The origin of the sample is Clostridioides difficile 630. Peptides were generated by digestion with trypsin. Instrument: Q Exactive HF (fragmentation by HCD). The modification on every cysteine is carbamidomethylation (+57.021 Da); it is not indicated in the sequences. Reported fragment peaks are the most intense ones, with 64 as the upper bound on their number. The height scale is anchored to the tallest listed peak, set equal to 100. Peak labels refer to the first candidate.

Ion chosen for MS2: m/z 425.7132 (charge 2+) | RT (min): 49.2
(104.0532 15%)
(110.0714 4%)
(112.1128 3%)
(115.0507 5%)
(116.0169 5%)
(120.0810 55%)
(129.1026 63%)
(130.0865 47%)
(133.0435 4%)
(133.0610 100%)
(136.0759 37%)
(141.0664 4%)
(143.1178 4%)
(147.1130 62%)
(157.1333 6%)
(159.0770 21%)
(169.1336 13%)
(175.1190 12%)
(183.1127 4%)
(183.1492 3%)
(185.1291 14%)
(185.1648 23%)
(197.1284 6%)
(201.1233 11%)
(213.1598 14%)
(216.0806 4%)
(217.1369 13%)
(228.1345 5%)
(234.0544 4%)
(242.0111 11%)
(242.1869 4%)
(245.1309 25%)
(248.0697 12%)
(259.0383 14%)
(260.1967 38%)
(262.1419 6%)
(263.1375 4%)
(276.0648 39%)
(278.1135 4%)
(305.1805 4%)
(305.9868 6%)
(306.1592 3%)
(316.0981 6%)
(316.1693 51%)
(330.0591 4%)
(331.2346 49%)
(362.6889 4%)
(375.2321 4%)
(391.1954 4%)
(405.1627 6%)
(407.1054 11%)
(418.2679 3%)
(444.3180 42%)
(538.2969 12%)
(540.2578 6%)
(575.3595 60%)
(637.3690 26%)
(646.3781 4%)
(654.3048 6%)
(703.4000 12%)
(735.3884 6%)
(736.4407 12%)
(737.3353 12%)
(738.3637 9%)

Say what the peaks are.
147.1130: y(1) +K
260.1967: y(2) +L
331.2346: y(3) +A
444.3180: y(4) +L
575.3595: y(5) +M
735.3884: y(6) +C
276.0648: b(2) +DC
407.1054: b(3) +M
129.1026: y(1)-H2O
130.0865: y(1)-NH3
242.1869: y(2)-H2O
248.0697: a(2)
316.1693: internal MLA
405.1627: internal CML
104.0532: imm M
133.0435: imm C(cam)

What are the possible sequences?
- DCMLALK [very high, 99%]